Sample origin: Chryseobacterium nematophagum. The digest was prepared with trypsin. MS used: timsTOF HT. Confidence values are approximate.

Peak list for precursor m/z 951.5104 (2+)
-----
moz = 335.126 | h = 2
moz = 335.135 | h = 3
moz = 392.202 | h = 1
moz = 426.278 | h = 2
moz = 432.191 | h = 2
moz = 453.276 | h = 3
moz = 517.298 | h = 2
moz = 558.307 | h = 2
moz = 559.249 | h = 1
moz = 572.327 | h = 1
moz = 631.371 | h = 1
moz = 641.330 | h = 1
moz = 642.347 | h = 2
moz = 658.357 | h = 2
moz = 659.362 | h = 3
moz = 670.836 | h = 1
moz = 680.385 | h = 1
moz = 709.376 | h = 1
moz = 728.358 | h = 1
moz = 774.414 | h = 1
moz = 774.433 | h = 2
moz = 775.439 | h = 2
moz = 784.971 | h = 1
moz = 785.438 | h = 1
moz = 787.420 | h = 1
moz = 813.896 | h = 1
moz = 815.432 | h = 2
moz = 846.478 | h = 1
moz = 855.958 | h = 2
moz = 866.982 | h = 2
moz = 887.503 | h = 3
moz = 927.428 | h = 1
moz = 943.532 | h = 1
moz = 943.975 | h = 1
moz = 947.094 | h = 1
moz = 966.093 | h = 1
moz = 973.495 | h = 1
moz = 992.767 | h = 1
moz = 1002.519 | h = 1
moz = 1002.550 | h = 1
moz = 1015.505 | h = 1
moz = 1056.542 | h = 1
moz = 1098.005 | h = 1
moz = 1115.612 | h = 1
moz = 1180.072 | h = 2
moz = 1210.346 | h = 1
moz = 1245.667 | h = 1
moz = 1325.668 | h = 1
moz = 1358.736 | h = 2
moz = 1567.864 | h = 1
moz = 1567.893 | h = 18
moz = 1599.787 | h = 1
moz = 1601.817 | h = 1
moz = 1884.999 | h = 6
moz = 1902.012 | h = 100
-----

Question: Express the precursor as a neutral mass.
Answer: It comes to 1901.006 Da, via (m/z − 1.00728) × 2.

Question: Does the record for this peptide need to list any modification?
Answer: No, none.

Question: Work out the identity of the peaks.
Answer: 774.414 y6 | 887.503 y7 | 1002.519 y8 | 1115.612 y9 | 558.307 y9²⁺ | 1567.893 y13 | 335.135 b3 | 432.191 b4 | 658.357 b6 | 1015.505 b9 | 1599.787 b14 | 775.439 y13-H2O²⁺ | 641.330 b6-NH3 | 1902.012 parent

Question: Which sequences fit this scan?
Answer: NGYPIIELDINKNDKR (confidence 99%)

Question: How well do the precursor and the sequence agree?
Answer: Calculation gives m/z 951.5076, hence an error of +2.9 ppm.

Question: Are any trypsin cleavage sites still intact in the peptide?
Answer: The sequence shows 2: after K12 and K15.